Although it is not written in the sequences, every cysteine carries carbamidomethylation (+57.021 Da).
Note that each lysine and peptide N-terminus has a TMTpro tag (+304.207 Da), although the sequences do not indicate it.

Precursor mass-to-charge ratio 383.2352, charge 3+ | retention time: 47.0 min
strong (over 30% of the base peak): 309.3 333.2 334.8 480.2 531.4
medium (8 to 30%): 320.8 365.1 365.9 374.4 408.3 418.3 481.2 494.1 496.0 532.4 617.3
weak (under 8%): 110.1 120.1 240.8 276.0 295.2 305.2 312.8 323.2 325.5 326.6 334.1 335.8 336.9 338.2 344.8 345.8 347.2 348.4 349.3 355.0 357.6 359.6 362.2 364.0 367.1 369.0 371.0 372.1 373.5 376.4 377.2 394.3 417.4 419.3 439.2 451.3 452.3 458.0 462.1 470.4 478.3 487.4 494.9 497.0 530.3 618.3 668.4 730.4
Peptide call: IIHFGTR
Estimated confidence: 0.99
Modifications: only the fixed ones; Bond coverage: 4 of 6; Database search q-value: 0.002; Protein match: Complement C5 (C5, P01031); Position in protein: 509-515; Observed mass: 1146.684 Da; Stretches of unproven order: G5-R7
Annotation:
m/z 333.2: y3 +GTR
m/z 480.2: y4 +F
m/z 617.3: y5 +H
m/z 309.3: y5++
m/z 730.4: y6 +I
m/z 418.3: b1 +I
m/z 531.4: b2 +I
m/z 668.4: b3 +H
m/z 334.8: b3++
m/z 408.3: b4++ +F
m/z 110.1: immonium H
m/z 120.1: immonium F
m/z 419.3: b1 iso1
m/z 481.2: y4 iso1
m/z 532.4: b2 iso1
m/z 618.3: y5 iso1

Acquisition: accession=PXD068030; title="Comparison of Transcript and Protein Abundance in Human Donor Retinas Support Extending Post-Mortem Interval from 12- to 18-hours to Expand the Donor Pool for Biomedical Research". Sample organism: Homo sapiens. Proteolysis was carried out with trypsin. Mass spectrometer: Orbitrap Eclipse. Fragmentation method: CID. Fragment masses are of low resolution, good to about 0.5 m/z.